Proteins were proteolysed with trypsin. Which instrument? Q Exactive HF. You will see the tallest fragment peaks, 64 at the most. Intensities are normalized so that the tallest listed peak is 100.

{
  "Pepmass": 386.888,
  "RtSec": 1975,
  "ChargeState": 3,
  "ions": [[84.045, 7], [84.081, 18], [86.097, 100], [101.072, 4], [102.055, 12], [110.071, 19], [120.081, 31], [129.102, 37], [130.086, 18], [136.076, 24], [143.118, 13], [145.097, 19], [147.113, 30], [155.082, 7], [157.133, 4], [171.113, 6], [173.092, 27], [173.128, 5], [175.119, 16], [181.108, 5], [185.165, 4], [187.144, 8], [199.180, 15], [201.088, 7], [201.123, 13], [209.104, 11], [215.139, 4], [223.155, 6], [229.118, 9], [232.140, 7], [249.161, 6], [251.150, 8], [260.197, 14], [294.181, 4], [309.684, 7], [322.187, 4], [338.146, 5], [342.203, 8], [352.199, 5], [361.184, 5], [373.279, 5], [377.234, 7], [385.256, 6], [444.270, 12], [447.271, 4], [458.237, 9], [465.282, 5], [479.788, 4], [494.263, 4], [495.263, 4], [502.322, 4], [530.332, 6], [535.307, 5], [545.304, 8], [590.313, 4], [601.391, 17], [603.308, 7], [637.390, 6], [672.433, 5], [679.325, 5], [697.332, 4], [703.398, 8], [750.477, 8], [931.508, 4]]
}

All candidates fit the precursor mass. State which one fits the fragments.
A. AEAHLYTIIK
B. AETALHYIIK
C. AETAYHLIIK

The answer is A.

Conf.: very strong, 99%
Identified fragments: y_1 +K = 147.113; y_2 +I = 260.197; y_3 +I = 373.279; y_3 2+ = 187.144; y_5 +YT = 637.390; y_6 +L = 750.477; y_7 2+ +H = 444.270; y_8 2+ +A = 479.788; b_2 +AE = 201.088; y_1-H2O = 129.102; y_1-NH3 = 130.086; y_9-H2O 2+ = 535.307; a_2 = 173.092; internal AH-CO = 181.108; internal AH = 209.104; internal TI = 215.139; internal HL-CO = 223.155; internal HL = 251.150; internal AHL = 322.187; internal EAH = 338.146; immonium E-H2O = 84.045; immonium K-NH3 = 84.081; immonium L/I = 86.097; immonium E = 102.055; immonium H = 110.071; immonium Y = 136.076